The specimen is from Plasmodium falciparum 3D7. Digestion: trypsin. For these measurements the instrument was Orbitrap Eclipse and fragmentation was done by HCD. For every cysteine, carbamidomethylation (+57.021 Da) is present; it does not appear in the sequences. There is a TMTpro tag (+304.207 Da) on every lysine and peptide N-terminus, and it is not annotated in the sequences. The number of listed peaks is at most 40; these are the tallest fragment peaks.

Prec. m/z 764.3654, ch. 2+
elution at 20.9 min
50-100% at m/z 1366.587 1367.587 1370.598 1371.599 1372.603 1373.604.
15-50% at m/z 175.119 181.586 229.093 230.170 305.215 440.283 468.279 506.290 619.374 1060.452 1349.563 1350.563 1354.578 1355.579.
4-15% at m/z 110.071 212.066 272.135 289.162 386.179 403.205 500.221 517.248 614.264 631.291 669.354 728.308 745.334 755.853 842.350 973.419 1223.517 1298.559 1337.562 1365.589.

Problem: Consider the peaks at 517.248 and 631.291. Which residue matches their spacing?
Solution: The gap is 114.043, which matches asparagine (N), residue mass 114.043.

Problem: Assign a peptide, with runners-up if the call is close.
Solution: YSNNNNNNNR
Confidence: 99%

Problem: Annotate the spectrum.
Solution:
m/z 175.119: y1
m/z 272.135: y2-17
m/z 289.162: y2
m/z 305.215: intact tag
m/z 386.179: y3-17
m/z 403.205: y3
m/z 440.283: a1
m/z 468.279: b1
m/z 500.221: y4-17
m/z 517.248: y4
m/z 614.264: y5-17
m/z 631.291: y5
m/z 669.354: b3
m/z 728.308: y6-17
m/z 745.334: y6
m/z 755.853: parent-17^2+
m/z 842.350: y7-17
m/z 973.419: y8
m/z 1060.452: y9

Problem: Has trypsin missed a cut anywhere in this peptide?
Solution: Missed cleavages: none.